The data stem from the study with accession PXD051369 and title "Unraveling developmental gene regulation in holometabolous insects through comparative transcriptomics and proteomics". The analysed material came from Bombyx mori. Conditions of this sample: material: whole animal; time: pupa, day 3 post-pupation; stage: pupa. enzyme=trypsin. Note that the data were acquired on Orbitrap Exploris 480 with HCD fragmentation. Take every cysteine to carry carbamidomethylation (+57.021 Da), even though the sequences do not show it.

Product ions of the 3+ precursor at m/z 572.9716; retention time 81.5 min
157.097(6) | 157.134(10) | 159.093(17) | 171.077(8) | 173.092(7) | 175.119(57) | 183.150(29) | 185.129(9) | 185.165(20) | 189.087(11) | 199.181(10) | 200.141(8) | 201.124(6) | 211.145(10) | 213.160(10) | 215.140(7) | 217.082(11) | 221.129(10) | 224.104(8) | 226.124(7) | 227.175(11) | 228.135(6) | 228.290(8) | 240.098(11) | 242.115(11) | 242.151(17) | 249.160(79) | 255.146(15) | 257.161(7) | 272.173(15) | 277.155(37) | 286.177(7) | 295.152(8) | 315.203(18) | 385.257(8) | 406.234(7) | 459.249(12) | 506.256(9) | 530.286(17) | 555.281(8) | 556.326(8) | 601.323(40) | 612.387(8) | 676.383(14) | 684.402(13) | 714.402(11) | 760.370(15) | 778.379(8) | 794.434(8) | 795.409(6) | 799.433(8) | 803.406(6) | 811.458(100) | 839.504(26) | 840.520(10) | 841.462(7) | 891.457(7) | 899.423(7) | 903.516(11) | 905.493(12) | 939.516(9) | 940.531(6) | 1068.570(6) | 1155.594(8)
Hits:
  YLIATSEQPIAAFHR: fairly high, 90%
Modified residues: none
Elemental formula: C79H121N21O22
Mass error: -3.8 ppm
Explained intensity: 56%
Neutral mass: 1715.893 Da
What each peak is: 811.46 [y7], 249.16 [a2], 175.12 [y1], 601.32 [y5], 277.16 [b2], 183.15 [internal-PI-CO], 530.29 [y4], 459.25 [y3], 227.18 [internal-LI], 714.40 [y6], 189.09 [internal-TS], 217.08 [internal-SE], 211.15 [internal-PI], 199.18 [internal-LI-CO], 157.13 [internal-IA-CO], 939.52 [y8], 185.13 [internal-IA], 1155.59 [y10], 794.43 [y7-NH3], 295.15 [y2-NH3], 171.08 [internal-TS-H2O], 406.23 [y7++], 173.09 [internal-AT], 286.18 [internal-IAT], 1068.57 [y9]